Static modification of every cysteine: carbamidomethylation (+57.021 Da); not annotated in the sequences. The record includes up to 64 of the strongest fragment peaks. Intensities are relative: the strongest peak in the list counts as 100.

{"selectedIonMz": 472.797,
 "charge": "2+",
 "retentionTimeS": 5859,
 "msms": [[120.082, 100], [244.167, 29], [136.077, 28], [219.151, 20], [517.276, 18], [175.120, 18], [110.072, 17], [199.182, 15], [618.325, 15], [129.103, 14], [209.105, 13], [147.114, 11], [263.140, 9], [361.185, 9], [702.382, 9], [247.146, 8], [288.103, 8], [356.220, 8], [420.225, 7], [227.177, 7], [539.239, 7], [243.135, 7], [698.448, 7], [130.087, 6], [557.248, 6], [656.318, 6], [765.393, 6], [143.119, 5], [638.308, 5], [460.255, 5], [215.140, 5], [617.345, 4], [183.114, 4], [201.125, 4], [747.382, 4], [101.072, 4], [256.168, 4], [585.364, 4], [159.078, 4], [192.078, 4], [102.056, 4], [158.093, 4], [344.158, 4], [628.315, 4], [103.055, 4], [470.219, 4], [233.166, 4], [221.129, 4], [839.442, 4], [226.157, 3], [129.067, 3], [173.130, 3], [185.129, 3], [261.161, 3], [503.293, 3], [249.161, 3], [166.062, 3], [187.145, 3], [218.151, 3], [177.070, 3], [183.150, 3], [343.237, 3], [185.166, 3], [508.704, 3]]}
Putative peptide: VFLIEVPK 99%
Modifications: none
Share of listed intensity explained: 41%
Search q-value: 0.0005
Protein: E3 ubiquitin-protein ligase (UBR1, A0A1D8PLP8)
Residues the ladder does not order: V1-F2, I4-E5
Fragment matches: {"y1": 147.114, "y2": 244.167, "y3": 343.237, "y5": 585.364, "y6": 698.448, "b2": 247.146, "y1-H2O": 129.103, "y1-NH3": 130.087, "y2-H2O": 226.157, "a2": 219.151, "LIE internal": 356.220, "FLIE internal": 503.293, "immonium E": 102.056, "immonium F": 120.082}

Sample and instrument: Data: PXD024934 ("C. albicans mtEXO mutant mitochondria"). The sample derives from Candida albicans. The sample: material: isolated mitochondria; extract: FASP trypsin digest. Digest: trypsin. The instrument in this experiment was LTQ Orbitrap Elite; ions were fragmented by HCD.